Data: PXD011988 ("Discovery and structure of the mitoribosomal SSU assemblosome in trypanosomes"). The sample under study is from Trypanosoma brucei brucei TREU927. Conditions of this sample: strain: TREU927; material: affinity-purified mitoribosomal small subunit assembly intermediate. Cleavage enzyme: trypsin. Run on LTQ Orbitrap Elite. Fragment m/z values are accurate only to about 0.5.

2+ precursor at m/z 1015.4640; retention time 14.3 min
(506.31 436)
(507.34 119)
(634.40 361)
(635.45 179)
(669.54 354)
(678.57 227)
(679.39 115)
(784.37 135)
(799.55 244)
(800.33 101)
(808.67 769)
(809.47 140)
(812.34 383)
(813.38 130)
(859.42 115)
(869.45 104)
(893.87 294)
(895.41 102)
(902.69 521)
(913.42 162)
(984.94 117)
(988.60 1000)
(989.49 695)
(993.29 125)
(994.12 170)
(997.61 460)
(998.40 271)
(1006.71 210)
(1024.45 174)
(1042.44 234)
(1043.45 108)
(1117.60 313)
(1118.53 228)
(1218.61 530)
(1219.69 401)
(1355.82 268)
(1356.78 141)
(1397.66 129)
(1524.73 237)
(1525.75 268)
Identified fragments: y4 at 506.31; y5 at 634.40; y8 at 988.60; y9 at 1117.60; y10 at 1218.61; y11 at 1355.82; y11²⁺ at 678.57; y13²⁺ at 808.67; y14²⁺ at 859.42; y15²⁺ at 902.69; b7 at 812.34; b8 at 913.42; b9 at 1042.44; b13 at 1524.73; y11-H2O²⁺ at 669.54; y13-H2O²⁺ at 799.55; b8-H2O at 895.41; b9-H2O at 1024.45; a7 at 784.37; precursor-H2O²⁺ at 1006.71; y4 isotope at 507.34; y5 isotope at 635.45; b7 isotope at 813.38; y8 isotope at 989.49; b9 isotope at 1043.45; y9 isotope at 1118.53; y10 isotope at 1219.69; y11 isotope at 1356.78; b13 isotope at 1525.75
Proposed peptide: (pyro)-QDSTPYHTEPQEKPAYR [very strong]
Theoretical neutral mass: 2028.9177 Da; Error: -2.1 ppm; Cleavages seen: 9 of 16; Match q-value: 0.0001